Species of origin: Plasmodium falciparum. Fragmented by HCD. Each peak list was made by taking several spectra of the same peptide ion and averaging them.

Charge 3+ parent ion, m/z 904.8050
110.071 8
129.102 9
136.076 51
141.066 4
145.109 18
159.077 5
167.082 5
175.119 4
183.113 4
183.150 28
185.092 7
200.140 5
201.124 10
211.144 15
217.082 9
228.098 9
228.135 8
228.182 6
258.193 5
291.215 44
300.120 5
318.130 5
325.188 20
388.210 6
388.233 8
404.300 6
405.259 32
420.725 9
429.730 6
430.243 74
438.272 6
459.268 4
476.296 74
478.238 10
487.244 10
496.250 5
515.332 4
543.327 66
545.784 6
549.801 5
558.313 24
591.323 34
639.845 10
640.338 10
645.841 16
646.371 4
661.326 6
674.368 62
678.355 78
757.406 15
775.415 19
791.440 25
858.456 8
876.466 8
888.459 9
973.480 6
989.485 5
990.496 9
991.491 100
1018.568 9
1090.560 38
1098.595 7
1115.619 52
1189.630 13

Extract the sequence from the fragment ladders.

Converting the precursor at m/z 904.8050 (3+) to neutral mass gives 2711.393 Da.

y series, read from the C-terminus, beginning at water plus a proton (19.018):
y1 291.215: +272.197 = K(+144.10)
y2 405.259: +114.044 = N
y3 476.296: +71.037 = A
y4 591.323: +115.027 = D
y5 678.355: +87.032 = S
y6 791.440: +113.085 = L/I
y8 1018.568: +227.128 = maybe A + R, or L/I + N, or Q + V; order not shown
y9 1115.619: +97.051 = P
Remainder from the last y ion to MH+: 1596.78 = a gap, not read here

b series, read from the N-terminus, beginning at a proton (1.007):
b1 258.193: +257.186 = L/I with the terminal +144.10
b3 430.243: +172.050 = maybe D + G; order not shown
b4 543.327: +113.084 = L/I
b5 674.368: +131.041 = M
b6 775.415: +101.047 = T
b7 876.466: +101.051 = T
b8 991.491: +115.025 = D
b9 1090.560: +99.069 = V
b10 1189.630: +99.070 = V

The complement of y 1115.619 lies 408.16 from b 1189.630: a gap, not read here

Sequence with mass gaps: (+144.10)-L{172.050}LMTTDVV{408.16}P{227.128}LSDANK(+144.10). Leu and Ile weigh the same, so both are written L.

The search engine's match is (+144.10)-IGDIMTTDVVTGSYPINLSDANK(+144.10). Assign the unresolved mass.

172.050 = GD (calculated 172.048)
408.16 = TGSY (calculated 408.164)
227.128 = IN (calculated 227.127)
Total: 2711.393 Da calculated, 2711.393 Da from the precursor.

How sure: almost certain, 99%
Fragment annotation:
136.076,Imm-Y
141.066,TG-H2O internal
145.109,cleaved tag
159.077,TG internal
183.113,VT-H2O internal
183.150,PI-CO internal
200.140,IN-CO internal
201.124,VT internal
211.144,PI internal
217.082,TD internal
228.135,IN internal
258.193,b1
291.215,y1
300.120,TTD-H2O internal
318.130,TTD internal
325.188,PIN internal
388.233,y2-NH3
405.259,y2
430.243,b3
438.272,PINL internal
459.268,y3-NH3
476.296,y3
515.332,a4
543.327,b4
549.801,y9-NH3++
558.313,y9++
591.323,y4
639.845,y10++
640.338,PINLSD internal
646.371,a5
661.326,y5-NH3
674.368,b5
678.355,y5
757.406,b6-H2O
775.415,b6
791.440,y6
858.456,b7-H2O
876.466,b7
888.459,y7-NH3
973.480,b8-H2O
991.491,b8
1018.568,y8
1090.560,b9
1098.595,y9-NH3
1115.619,y9
1189.630,b10